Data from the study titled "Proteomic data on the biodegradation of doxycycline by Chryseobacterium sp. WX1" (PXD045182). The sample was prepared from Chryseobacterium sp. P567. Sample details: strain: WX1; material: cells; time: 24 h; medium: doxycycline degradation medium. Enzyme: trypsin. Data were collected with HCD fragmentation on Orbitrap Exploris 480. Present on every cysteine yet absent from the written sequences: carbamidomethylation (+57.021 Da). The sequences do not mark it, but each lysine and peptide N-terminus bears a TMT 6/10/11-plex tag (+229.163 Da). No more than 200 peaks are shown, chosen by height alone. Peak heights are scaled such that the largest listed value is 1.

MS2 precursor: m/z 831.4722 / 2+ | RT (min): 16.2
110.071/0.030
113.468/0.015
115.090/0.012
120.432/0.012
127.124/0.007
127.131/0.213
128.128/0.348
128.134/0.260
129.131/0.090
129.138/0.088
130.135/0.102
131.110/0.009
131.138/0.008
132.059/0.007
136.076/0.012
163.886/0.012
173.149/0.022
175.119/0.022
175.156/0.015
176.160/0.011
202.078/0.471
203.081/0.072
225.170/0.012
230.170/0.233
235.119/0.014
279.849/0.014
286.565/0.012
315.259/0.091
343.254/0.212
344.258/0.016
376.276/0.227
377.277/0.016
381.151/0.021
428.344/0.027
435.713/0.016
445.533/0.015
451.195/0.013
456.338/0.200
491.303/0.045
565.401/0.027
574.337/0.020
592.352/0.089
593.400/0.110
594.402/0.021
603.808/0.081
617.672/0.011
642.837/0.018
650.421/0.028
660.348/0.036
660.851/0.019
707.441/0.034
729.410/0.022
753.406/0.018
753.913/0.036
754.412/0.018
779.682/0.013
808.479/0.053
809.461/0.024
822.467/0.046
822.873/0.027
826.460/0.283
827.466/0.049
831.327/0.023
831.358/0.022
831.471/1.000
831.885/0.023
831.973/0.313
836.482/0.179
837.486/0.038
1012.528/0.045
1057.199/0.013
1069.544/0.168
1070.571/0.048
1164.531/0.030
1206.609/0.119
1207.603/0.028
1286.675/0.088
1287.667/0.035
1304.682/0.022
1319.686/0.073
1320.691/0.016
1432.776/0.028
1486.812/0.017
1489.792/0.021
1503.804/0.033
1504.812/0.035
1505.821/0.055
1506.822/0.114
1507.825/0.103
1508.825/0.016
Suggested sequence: ILHGGEPHTDK
Confidence: 0.99
Theoretical neutral mass: 1660.9302 Da
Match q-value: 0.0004
From protein: Phytanoyl-CoA dioxygenase (EU348_21645, A0A411DTK6)
Specificity: one end was not made by the enzyme
Fragment matches: 110.071 imm H, 127.124 reporter ion, 127.131 reporter ion, 128.128 reporter ion, 128.134 reporter ion, 129.131 reporter ion, 129.138 reporter ion, 130.135 reporter ion, 131.138 reporter ion, 230.170 tag ion, 235.119 int(PH), 315.259 a1+, 343.254 b1+, 344.258 b1+ M+1, 376.276 y1+, 377.277 y1+ M+1, 381.151 int(HGGE), 428.344 a2+, 451.195 int(PHTD), 456.338 b2+, 491.303 y2+, 565.401 a3+, 574.337 y3-H2O+, 592.352 y3+, 593.400 b3+, 594.402 b3+ M+1, 603.808 y9++, 650.421 b4+, 660.348 y10++, 660.851 y10++ M+1, 707.441 b5+, 729.410 y4+, 822.467 prec-H2O++, 826.460 y5+, 827.466 y5+ M+1, 831.471 prec++, 831.973 prec++ M+1, 836.482 b6+, 837.486 b6+ M+1, 1012.528 y7+, 1069.544 y8+, 1206.609 y9+, 1207.603 y9+ M+1, 1286.675 b10+, 1287.667 b10+ M+1, 1319.686 y10+, 1320.691 y10+ M+1